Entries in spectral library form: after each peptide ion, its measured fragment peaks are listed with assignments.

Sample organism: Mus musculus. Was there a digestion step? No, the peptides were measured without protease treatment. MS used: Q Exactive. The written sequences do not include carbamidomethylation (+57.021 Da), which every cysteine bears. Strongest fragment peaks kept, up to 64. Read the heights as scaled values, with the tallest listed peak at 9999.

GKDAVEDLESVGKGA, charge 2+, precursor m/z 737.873
110.071 <399>
120.081 <341>
129.102 <6669>
136.075 <514>
169.097 <667> = b2-NH3
178.053 <1060>
186.124 <4938> = b2
225.098 <323>
235.903 <317>
255.227 <321>
263.139 <532>
272.125 <367>
272.969 <375>
275.172 <341> = y3
301.150 <550> = b3
332.193 <1648> = y4
372.187 <595> = b4
395.457 <345>
443.266 <623>
469.241 <383>
471.255 <723> = b5
518.296 <760> = y6
630.208 <411>
715.316 <540> = b7
1004.483 <1468> = y10
1289.604 <737> = y13
1474.718 <9999>
Chance of being right: 99%